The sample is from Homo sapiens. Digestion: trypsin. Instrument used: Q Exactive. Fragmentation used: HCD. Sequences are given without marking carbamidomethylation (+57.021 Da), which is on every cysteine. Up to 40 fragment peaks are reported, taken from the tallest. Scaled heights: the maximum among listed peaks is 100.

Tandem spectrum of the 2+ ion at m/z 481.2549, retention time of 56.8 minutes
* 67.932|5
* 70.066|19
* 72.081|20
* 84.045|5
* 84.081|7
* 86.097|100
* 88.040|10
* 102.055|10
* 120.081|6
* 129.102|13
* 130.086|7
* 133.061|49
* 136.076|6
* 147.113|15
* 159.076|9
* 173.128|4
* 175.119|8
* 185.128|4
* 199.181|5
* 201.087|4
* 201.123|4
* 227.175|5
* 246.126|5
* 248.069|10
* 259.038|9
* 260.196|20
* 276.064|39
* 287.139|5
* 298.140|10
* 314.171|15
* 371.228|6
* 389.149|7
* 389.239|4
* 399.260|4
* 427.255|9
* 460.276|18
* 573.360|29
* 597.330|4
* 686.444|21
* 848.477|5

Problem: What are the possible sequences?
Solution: DCIIAEIK (99%)

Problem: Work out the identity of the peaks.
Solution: y1 147.113, y2 260.196, y3 389.239, y4 460.276, y5 573.360, y6 686.444, b2 276.064, b3 389.149, y1-H2O 129.102, y1-NH3 130.086, y3-H2O 371.228, a1 88.040, a2 248.069, IA internal 185.128, II-CO internal 199.181, AE internal 201.087, II internal 227.175, IAE internal 314.171, IIAE internal 427.255, imm E-H2O 84.045, imm K-NH3 84.081, imm L/I 86.097, imm E 102.055

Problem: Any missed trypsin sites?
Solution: The peptide contains none.

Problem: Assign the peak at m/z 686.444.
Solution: The peak at m/z 686.444 is y6: the last 6 residues (IIAEIK), charge 1+.

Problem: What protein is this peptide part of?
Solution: Keratin, type II cuticular Hb5 (KRT85, P78386), residues 289 to 296 (not unique: other genes encoding it, 2).